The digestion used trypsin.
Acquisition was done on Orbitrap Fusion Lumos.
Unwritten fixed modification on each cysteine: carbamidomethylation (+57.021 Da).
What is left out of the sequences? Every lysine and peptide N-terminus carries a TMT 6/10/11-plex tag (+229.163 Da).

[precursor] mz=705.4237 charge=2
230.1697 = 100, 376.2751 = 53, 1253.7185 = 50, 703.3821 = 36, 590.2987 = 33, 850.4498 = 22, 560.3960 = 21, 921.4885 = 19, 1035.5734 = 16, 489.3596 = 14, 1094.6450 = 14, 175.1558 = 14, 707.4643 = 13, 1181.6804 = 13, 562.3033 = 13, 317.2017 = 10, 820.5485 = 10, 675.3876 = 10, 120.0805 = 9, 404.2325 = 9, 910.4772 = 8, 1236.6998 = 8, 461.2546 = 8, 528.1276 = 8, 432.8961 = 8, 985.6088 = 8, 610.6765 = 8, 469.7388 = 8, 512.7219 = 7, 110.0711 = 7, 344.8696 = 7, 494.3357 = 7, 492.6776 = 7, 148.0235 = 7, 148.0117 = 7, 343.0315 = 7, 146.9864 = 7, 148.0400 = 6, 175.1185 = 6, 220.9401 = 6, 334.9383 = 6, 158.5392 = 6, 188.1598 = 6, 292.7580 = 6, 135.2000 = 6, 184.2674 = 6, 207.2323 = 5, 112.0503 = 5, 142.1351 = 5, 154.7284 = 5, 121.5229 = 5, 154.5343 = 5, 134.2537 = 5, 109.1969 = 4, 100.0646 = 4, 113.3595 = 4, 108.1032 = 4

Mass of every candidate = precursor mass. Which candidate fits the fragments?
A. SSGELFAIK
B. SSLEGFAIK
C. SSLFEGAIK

A = SSGELFAIK.

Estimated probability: 99%
Peak assignments: 120.0805 (imm. F), 230.1697 (intact tag), 317.2017 (b1), 376.2751 (y1), 404.2325 (b2), 461.2546 (b3), 489.3596 (y2), 560.3960 (y3), 562.3033 (a4), 590.2987 (b4), 675.3876 (a5), 703.3821 (b5), 707.4643 (y4), 820.5485 (y5), 850.4498 (b6), 921.4885 (b7)